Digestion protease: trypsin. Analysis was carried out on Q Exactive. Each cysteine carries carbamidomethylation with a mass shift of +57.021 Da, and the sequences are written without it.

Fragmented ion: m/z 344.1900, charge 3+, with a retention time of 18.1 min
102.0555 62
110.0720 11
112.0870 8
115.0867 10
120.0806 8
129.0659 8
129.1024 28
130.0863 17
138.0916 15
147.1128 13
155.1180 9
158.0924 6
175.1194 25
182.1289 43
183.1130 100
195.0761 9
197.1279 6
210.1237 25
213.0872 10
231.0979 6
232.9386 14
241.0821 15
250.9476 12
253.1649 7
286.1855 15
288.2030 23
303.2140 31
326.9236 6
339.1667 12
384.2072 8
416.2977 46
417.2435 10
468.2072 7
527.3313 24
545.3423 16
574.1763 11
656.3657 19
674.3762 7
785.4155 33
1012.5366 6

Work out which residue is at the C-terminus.
The residue is lysine (K).

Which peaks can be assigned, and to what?
  102.0555 imm(E)
  112.0870 imm(R-17)
  129.1024 y1-18
  130.0863 y1-17
  147.1128 y1
  210.1237 b2-18
  286.1855 y2-17
  303.2140 y2
  339.1667 b3-18
  416.2977 y3
  468.2072 b4-18
  527.3313 y4-18
  545.3423 y4
  785.4155 y6-18

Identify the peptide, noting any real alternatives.
QVEEEIRK (confidence 0.99)

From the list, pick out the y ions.
y1, y2, y3 and y4.

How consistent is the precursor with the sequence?
The deviation from the calculated m/z of 344.1891 is +2.6 ppm.